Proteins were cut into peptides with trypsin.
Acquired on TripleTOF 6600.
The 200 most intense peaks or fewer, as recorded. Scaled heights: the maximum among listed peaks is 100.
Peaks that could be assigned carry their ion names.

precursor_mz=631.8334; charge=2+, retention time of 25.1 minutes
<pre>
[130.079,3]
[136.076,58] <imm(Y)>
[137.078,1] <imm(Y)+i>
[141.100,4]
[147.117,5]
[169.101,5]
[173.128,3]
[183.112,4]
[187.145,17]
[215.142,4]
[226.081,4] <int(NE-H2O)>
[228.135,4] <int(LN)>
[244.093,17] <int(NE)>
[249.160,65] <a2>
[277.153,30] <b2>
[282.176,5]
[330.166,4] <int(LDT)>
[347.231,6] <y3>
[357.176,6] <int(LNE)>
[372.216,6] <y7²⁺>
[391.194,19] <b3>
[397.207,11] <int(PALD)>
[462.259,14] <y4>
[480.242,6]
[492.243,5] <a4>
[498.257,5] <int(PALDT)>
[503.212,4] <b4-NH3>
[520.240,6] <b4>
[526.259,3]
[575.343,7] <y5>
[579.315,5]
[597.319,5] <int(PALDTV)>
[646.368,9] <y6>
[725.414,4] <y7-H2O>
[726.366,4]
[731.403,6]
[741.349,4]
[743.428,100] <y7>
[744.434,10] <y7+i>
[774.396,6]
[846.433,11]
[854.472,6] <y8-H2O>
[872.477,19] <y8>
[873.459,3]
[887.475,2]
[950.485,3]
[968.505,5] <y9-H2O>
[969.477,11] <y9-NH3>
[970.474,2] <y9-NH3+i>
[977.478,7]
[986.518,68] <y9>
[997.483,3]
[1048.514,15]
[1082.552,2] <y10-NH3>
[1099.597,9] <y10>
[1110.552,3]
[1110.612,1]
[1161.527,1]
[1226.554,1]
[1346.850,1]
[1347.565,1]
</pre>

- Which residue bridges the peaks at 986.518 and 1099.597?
  The distance between the peaks is 113.079, which fits the residue mass of leucine or isoleucine (L/I), 113.084.

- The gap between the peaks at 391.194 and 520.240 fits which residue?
  That is a gap of 129.046, so it matches glutamate (E) (residue mass 129.043).

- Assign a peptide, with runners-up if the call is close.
  YLNEPALDTVK
Reliability: 0.99